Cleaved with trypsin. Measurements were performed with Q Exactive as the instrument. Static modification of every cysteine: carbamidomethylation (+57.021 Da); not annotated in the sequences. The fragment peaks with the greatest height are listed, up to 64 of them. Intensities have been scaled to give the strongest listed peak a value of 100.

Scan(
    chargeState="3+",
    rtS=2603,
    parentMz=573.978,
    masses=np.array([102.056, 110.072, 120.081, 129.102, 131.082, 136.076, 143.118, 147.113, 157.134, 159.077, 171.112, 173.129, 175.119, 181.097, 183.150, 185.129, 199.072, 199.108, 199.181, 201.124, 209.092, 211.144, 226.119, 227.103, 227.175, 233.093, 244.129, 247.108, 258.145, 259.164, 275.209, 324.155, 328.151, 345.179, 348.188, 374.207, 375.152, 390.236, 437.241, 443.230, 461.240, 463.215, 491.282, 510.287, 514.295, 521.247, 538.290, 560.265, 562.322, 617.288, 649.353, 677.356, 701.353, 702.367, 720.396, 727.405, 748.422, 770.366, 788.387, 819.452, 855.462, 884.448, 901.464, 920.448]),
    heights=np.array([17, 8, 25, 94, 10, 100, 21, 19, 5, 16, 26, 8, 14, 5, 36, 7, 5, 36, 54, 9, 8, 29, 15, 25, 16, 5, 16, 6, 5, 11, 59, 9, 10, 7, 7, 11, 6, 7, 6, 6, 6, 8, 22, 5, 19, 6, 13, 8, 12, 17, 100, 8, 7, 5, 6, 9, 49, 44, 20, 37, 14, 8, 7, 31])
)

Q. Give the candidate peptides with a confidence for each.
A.
1. TPEPIYSLAVSATDKK (prob. 0.99)

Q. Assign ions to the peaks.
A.
136.076 → Imm-Y
649.353 → y6
129.102 → y1-H2O
275.209 → y2
748.422 → y7
819.452 → y8
183.150 → PI-CO internal
199.108 → b2
211.144 → PI internal
171.112 → a2
227.103 → PE internal
491.282 → y4
788.387 → b7
147.113 → y1
102.056 → Imm-E
244.129 → DK internal
159.077 → SA internal
538.290 → b5
562.322 → y5
374.207 → PIY internal
328.151 → b3
131.082 → SA-CO internal
201.124 → SL internal
324.155 → PEP internal
209.092 → PE-H2O internal
173.129 → SL-CO internal
701.353 → b6
185.129 → LA internal
390.236 → y3
901.464 → b8
345.179 → TDK internal
461.240 → PIYS internal
375.152 → SATD internal
437.241 → PEPI internal
510.287 → y10++
157.134 → LA-CO internal
258.145 → AVS internal
181.097 → b2-H2O